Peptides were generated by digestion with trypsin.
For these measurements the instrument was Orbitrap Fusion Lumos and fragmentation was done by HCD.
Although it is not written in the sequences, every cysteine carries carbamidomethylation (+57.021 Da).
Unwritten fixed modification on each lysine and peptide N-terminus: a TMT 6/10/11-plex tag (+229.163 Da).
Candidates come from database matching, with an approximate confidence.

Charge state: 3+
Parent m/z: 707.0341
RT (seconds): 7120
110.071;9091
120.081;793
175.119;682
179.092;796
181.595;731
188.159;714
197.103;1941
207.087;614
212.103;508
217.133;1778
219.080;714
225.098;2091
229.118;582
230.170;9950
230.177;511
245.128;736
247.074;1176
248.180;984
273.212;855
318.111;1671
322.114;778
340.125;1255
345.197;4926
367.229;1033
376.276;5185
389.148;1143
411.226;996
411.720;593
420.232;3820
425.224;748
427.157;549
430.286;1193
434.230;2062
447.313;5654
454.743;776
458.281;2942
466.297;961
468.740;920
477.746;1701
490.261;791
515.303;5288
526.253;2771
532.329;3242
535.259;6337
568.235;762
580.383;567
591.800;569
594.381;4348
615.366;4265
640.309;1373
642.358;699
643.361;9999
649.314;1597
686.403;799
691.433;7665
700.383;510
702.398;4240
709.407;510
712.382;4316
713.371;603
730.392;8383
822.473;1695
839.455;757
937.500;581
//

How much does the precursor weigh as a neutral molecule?
2118.080 Da, found by subtracting 1.00728 from the m/z and multiplying the difference by 3.

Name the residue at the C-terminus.
Lysine [K].

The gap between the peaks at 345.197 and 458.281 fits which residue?
The distance between the peaks is 113.084, which fits the residue mass of leucine or isoleucine (L/I), 113.084.

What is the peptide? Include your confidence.
DLGQSHSDLDMPFAK
P(correct): 0.99

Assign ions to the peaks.
376.28 = y1; 447.31 = y2; 594.38 = y3; 691.43 = y4; 822.47 = y5; 937.50 = y6; 345.20 = b1; 458.28 = b2; 515.30 = b3; 643.36 = b4; 730.39 = b5; 434.23 = b6 2+; 477.75 = b7 2+; 535.26 = b8 2+; 591.80 = b9 2+; 649.31 = b10 2+; 712.38 = b5-H2O; 713.37 = b5-NH3; 425.22 = b6-H2O 2+; 468.74 = b7-H2O 2+; 526.25 = b8-H2O 2+; 640.31 = b10-H2O 2+; 430.29 = a2; 615.37 = a4; 702.40 = a5; 197.10 = internal SH-CO; 207.09 = internal SH-H2O; 217.13 = internal PF-CO; 219.08 = internal DM-CO; 225.10 = internal SH; 229.12 = internal DL; 245.13 = internal PF; 247.07 = internal DM; 322.11 = internal HSD-H2O; 340.13 = internal HSD; 427.16 = internal SHSD; 110.07 = imm(H); 120.08 = imm(F); 230.17 = intact tag